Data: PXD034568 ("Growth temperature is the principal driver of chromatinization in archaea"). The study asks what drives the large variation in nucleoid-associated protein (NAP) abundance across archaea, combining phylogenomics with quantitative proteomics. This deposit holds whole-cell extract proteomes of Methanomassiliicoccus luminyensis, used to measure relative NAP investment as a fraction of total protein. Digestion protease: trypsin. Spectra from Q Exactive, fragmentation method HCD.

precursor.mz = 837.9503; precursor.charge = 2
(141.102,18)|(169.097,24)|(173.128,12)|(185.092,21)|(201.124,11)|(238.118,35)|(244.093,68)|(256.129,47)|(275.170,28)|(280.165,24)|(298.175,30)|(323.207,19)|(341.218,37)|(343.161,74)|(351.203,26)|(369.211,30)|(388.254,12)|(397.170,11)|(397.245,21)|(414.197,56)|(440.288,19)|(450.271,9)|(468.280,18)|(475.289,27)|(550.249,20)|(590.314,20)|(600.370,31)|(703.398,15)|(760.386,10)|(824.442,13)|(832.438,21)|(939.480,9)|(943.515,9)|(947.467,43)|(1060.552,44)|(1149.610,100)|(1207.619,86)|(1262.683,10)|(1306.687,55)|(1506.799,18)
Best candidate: APSIVFIDELDSIGAK, probability 99%
PTMs: none
Molecular formula: C76H123N17O25
Calculated mass: 1673.8876 Da
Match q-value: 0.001
Interpreted peaks:
275.170 → y3
388.254 → y4
475.289 → y5
590.314 → y6
703.398 → y7
832.438 → y8
947.467 → y9
1060.552 → y10
1207.619 → y11
1306.687 → y12
1506.799 → y14
169.097 → b2
256.129 → b3
369.211 → b4
468.280 → b5
201.124 → y2-NH3
238.118 → b3-H2O
351.203 → b4-H2O
450.271 → b5-H2O
141.102 → a2
341.218 → a4
440.288 → a5
185.092 → internal PS
280.165 → internal PSI-H2O
298.175 → internal PSI
397.245 → internal PSIV